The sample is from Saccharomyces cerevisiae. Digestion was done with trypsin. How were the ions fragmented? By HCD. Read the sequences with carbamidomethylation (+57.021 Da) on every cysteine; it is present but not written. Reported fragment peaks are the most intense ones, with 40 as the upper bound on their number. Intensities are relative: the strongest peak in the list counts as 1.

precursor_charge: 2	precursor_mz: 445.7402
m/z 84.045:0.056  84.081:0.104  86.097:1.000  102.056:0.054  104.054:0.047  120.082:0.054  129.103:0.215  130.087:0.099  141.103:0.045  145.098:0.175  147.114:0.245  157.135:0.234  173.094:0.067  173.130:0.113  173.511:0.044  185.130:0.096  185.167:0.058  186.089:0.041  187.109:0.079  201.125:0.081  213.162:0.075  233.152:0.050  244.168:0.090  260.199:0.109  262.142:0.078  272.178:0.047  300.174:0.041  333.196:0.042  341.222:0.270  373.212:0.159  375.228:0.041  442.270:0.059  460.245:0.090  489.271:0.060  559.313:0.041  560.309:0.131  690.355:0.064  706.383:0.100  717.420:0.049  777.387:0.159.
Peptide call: ISMVSPEK 99%
Modified residues: none
Chemical formula: C38H67N9O13S
Precursor error: +8.9 ppm
Bonds covered: 6 of 7
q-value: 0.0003
Neutral mass: 889.466 Da
Order not shown by the fragments: P6-E7
What each peak is: 84.05: E-18 immonium | 84.08: K-17 immonium | 86.10: L/I immonium | 102.06: E immonium | 104.05: M immonium | 129.10: y1-18 | 130.09: y1-17 | 147.11: y1 | 173.13: a2 | 187.11: VS internal | 201.13: b2 | 373.21: y3 | 460.25: y4 | 559.31: y5 | 690.36: y6 | 777.39: y7